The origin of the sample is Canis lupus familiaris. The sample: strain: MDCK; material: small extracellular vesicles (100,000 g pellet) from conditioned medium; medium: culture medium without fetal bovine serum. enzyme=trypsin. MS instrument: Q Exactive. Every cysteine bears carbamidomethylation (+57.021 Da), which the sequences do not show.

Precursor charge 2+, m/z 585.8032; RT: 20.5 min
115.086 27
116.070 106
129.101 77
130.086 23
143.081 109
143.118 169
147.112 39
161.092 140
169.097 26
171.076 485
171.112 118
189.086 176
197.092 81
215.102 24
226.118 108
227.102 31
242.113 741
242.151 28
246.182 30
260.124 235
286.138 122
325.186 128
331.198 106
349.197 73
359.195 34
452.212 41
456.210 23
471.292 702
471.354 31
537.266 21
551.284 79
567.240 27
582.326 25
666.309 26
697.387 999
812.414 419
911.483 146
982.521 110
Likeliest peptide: STAVDPEPQVK
Posterior probability: 0.99
Alternatives: none close
Precursor error: -0.8 ppm; Backbone bonds with an ion: 7 of 10; Protein's organism: Canis lupus; Stretches of unproven order: S1-T2, P6-E7, P8-Q9
Fragment ions: y1 at 147.112, y2 at 246.182, y4 at 471.292, y6 at 697.387, y6^2 at 349.197, y7 at 812.414, y8 at 911.483, y9 at 982.521, b2 at 189.086, b3 at 260.124, b4 at 359.195, y1-18 at 129.101, y1-17 at 130.086, y5-18 at 582.326, b2-18 at 171.076, b3-18 at 242.113, b5-18 at 456.210, a2 at 161.092, a4 at 331.198, int AV-28 at 143.118, int AV at 171.112, int VD at 215.102, int PQ at 226.118, int PE at 227.102, int AVD at 286.138, int PQV at 325.186, int PEPQ at 452.212, int PEPQV at 551.284